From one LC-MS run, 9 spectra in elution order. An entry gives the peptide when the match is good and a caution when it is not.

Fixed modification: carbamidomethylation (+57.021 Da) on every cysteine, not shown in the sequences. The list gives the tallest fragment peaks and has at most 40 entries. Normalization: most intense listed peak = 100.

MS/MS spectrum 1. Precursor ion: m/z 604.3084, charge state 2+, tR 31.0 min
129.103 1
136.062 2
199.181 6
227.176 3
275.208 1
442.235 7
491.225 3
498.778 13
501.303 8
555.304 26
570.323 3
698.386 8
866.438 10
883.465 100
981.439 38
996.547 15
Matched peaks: 275.21 y2 +KK, 501.30 y4 +PE, 981.44 y8, 491.23 y8++, 227.18 b2 +IL, 129.10 y1-H2O, 570.32 y5-H3PO4, 698.39 y6-H3PO4, 883.47 y8-H3PO4, 442.24 y8-H3PO4++, 996.55 y9-H3PO4, 498.78 y9-H3PO4++, 199.18 a2
Candidate: ILGQQS[Phospho]PEKK (almost certain, 99%)

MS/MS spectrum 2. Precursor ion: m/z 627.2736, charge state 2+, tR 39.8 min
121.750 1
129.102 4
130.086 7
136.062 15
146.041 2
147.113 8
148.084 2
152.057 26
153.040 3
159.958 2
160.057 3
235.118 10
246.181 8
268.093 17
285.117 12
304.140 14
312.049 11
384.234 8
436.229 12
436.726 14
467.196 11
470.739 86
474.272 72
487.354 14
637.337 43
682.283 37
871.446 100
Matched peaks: 147.11 y1 +K, 246.18 y2 +V, 474.27 y4 +PM, 637.34 y5 +Y, 871.45 y7 +PH, 436.23 y7++, 129.10 y1-H2O, 130.09 y1-NH3, 470.74 y8-H3PO4++, 285.12 b3-H3PO4, 235.12 internal PH
Candidate: SQS[Phospho]PHYPMVK (almost certain, 98%)

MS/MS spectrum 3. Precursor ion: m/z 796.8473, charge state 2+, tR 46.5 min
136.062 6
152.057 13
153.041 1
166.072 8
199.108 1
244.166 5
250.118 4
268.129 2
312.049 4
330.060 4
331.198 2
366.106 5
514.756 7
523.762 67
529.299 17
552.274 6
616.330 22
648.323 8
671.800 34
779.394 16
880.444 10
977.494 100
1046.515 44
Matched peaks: 244.17 y2 +PK, 331.20 y3 +S, 529.30 y5 +PT, 616.33 y6 +S, 779.39 y7 +Y, 880.44 y8 +T, 977.49 y9 +P, 671.80 y12++ +PTS[Phospho], 1046.52 y10-H3PO4, 523.76 y10-H3PO4++, 199.11 internal PT, 366.11 internal PTS[Phospho]
Candidate: YSPTS[Phospho]PTYSPTSPK (almost certain, 98%)

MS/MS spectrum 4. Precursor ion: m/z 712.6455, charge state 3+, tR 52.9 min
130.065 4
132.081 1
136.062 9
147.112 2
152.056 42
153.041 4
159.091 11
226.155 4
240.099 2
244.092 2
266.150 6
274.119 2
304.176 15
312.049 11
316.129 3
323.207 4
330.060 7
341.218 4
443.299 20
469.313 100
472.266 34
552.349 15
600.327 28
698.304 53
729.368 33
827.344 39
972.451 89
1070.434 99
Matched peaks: 147.11 y1 +K, 469.31 y4 +PPK, 304.18 b2 +RF, 698.30 b5 +S[Phospho]VQ, 827.34 b6 +E, 1070.43 b8 +QD, 552.35 y5-H3PO4, 472.27 b4-H3PO4, 600.33 b5-H3PO4, 729.37 b6-H3PO4, 972.45 b8-H3PO4, 226.16 internal PK, 244.09 internal QD, 316.13 internal WE, 323.21 internal PPK, 159.09 imm W
Candidate: RFS[Phospho]VQEQDWETT[Phospho]PPKK (highly likely, 95%)

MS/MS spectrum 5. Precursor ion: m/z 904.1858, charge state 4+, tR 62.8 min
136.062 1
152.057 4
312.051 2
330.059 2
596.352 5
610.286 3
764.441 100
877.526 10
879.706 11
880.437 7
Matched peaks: 596.35 y6, 764.44 y8 +PA, 877.53 y9 +L, 610.29 b6-H3PO4, 879.71 precursor-H3PO4++++
Candidate: SS[Phospho]PQLDPLRKS[Phospho]PTM[Oxidation]EQAVQTASAHLPAPAPVGR (less likely, 25%); alternatively SS[Phospho]PQLDPLRKSPTM[Oxidation]EQAVQTAS[Phospho]AHLPAPAPVGR (less likely, 5%); alternatively S[Phospho]SPQLDPLRKS[Phospho]PTM[Oxidation]EQAVQTASAHLPAPAPVGR (less likely, 5%)

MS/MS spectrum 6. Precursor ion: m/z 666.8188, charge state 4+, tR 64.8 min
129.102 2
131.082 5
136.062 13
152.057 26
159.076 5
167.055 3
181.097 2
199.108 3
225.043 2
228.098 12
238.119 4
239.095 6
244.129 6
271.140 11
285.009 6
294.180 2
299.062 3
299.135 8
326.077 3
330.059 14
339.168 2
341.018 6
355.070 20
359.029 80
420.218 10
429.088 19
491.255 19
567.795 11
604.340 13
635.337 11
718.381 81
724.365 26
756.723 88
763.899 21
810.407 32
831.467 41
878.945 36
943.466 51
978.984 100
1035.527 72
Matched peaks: 420.22 y4, 491.26 y5 +A, 604.34 y6 +L, 718.38 y7 +N, 831.47 y8 +L, 635.34 y12++, 763.90 y14++ +KE, 878.95 y16++ +TE, 943.47 y17++ +E, 978.98 y18++ +A, 1035.53 y19++ +L, 724.37 y20+++ +T, 756.72 y21+++ +P, 159.08 b2 +SA, 326.08 b3 +S[Phospho], 228.10 b3-H3PO4, 299.14 b4-H3PO4, 810.41 b9-H3PO4, 131.08 a2, 181.10 internal PT-H2O, 199.11 internal PT
Candidate: SAS[Phospho]APTLAETEKETAEHLNLAGTSR (highly likely, 95%)

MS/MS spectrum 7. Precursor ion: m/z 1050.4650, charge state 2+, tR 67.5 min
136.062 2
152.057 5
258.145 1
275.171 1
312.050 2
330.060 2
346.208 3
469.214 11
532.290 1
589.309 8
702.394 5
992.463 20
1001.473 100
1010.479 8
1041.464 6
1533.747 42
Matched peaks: 275.17 y2 +QK, 346.21 y3 +A, 532.29 y4 +W, 589.31 y5 +G, 702.39 y6 +L, 1533.75 y14, 258.15 y2-NH3, 469.21 b4-H3PO4, 1001.47 precursor-H3PO4++, 1041.46 precursor-H2O++
Candidate: DRQS[Phospho]PSTCSEGLLGWAQK (more likely than not, 75%); alternatively DRQSPSTCS[Phospho]EGLLGWAQK (less likely, 5%); alternatively DRQSPS[Phospho]TCSEGLLGWAQK (less likely, 5%)

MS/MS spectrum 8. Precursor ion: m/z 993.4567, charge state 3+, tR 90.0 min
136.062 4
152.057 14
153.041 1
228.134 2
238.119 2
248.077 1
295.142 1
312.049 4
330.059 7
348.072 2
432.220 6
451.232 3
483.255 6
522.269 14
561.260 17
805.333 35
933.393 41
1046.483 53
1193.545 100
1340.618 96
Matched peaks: 432.22 y4, 561.26 y5 +E, 805.33 y7 +ED, 933.39 y8 +Q, 1046.48 y9 +L, 1193.55 y10 +F, 1340.62 y11 +F, 522.27 b5, 228.13 internal VQ, 295.14 internal FF, 451.23 internal PPQQ, 483.26 internal PSAVQ
Candidate: APPQQPS[Phospho]PATTPSAVQFFLQEDEGAER (about even, 45%); alternatively APPQQPSPATT[Phospho]PSAVQFFLQEDEGAER (less likely, 30%); alternatively APPQQPSPATTPS[Phospho]AVQFFLQEDEGAER (less likely, 10%); alternatively APPQQPSPAT[Phospho]TPSAVQFFLQEDEGAER (less likely, 5%)

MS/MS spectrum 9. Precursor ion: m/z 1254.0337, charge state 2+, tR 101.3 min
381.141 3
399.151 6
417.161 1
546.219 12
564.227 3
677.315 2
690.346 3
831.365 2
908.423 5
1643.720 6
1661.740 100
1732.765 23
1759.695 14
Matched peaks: 690.35 y6, 908.42 y8 +SM, 1759.70 y15, 417.16 b4, 564.23 b5 +F, 677.32 b6 +L, 1661.74 y15-H3PO4, 831.37 y15-H3PO4++, 1732.77 y16-H3PO4, 399.15 b4-H2O, 546.22 b5-H2O
Candidate: [Acetyl]-ADSTFLAPELS[Phospho]DTESMGEETVR (about even, 60%); alternatively [Acetyl]-ADSTFLAPELSDT[Phospho]ESMGEETVR (less likely, 25%); alternatively [Acetyl]-ADSTFLAPELSDTES[Phospho]MGEETVR (less likely, 5%)

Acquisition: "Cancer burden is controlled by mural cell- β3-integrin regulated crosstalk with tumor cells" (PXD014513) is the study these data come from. The sample under study is from Mus musculus. The study asks how beta3-integrin on mural cells (pericytes) controls paracrine crosstalk with tumor cells. Phosphoproteomes were compared between wild-type and beta3-integrin-null pericytes, and between B16F0 melanoma cells treated for 24 hours with conditioned medium from wild-type or beta3-integrin-null pericytes. Recorded for this sample: extract: TiO2 phosphopeptide enrichment. Digest: trypsin. Acquisition instrument: Q Exactive Plus.